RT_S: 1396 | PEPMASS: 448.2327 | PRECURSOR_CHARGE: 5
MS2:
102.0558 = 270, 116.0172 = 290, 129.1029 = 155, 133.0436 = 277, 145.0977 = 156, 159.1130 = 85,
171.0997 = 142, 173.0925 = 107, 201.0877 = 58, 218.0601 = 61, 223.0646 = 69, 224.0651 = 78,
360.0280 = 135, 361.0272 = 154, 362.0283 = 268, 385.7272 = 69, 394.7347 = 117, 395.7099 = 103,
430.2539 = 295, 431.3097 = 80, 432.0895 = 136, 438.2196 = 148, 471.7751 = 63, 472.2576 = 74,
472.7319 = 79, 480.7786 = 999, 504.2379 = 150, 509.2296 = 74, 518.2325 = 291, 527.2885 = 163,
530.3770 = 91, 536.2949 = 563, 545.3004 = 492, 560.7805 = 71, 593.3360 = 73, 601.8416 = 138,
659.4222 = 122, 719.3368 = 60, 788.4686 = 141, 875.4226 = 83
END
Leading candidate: KKMEDSVGC[+57.0215]LETAEEVKRK, probability 0.99
PTMs: carbamidomethylation on C9
Chemical formula: C92H161N27O33S2
Monoisotopic mass: 2236.1192 Da
Precursor error: +3.6 ppm
Bonds covered: 11 of 18
Protein match: Myosin-9 (MYH9, P35579)
Species: Homo sapiens
Order not shown by the fragments: M3-S6, V7-G8, K17-K19
What each peak is: y3 (431.31); y4 (530.38); y5 (659.42); y6 (788.47); y6²⁺ (394.73); y7²⁺ (430.25); y8²⁺ (480.78); y9²⁺ (545.30); y10²⁺ (601.84); b2²⁺ (129.10); b6 (719.34); b8 (875.42); b8²⁺ (438.22); b9²⁺ (518.23); y6-H2O²⁺ (385.73); y8-H2O²⁺ (471.78); y9-H2O²⁺ (536.29); y10-NH3²⁺ (593.34); b9-H2O²⁺ (509.23); internal TA-CO (145.10); internal TA (173.09); internal AE (201.09); internal GC[+57.0215] (218.06); immonium E (102.06); immonium C(cam) (133.04)

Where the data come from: The sample was sourced from Homo sapiens. The sample was digested using trypsin. MS2 fragmentation method: HCD.